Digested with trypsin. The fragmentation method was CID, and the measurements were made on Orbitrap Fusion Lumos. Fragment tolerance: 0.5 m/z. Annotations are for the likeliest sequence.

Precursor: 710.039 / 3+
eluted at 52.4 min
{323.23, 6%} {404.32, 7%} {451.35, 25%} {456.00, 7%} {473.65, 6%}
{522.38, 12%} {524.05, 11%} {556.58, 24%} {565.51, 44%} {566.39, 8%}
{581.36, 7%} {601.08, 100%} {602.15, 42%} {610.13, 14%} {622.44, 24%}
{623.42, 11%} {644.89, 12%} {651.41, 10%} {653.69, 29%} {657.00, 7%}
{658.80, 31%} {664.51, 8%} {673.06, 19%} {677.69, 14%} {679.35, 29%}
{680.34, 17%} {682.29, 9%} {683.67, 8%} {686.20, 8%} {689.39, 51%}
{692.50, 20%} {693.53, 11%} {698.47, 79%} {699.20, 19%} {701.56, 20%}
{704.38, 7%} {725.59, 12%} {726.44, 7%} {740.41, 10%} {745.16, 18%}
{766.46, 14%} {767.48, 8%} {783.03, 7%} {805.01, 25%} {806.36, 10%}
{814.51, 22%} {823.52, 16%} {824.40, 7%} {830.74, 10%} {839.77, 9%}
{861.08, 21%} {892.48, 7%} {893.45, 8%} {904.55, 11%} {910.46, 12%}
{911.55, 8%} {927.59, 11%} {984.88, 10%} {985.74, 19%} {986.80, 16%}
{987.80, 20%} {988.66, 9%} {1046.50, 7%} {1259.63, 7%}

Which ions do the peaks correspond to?
- y1, 451.35
- y2, 565.51
- y3, 622.44
- y4, 679.35
- y5, 766.46
- y6, 823.52
- y7, 910.46
- y7 2+, 456.00
- y12 2+, 692.50
- y14 2+, 814.51
- b1, 404.32
- b7, 1046.50
- b9 2+, 610.13
- b10 2+, 653.69
- b11 2+, 682.29
- b12 2+, 725.59
- b15 2+, 839.77
- y7-H2O, 892.48
- y7-NH3, 893.45
- b6-H2O, 927.59
- b9-H2O 2+, 601.08
- b11-H2O 2+, 673.06
- precursor-H2O 3+, 704.38
- y2 isotope, 566.39
- y3 isotope, 623.42
- y4 isotope, 680.34
- y5 isotope, 767.48
- y6 isotope, 824.40
- y7 isotope, 911.55

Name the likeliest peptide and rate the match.
[TMTpro]-VPDEEATTASGSGGNK[TMTpro] (prob. 0.99)

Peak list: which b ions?
b1, b7, b9, b10, b11, b12 and b15.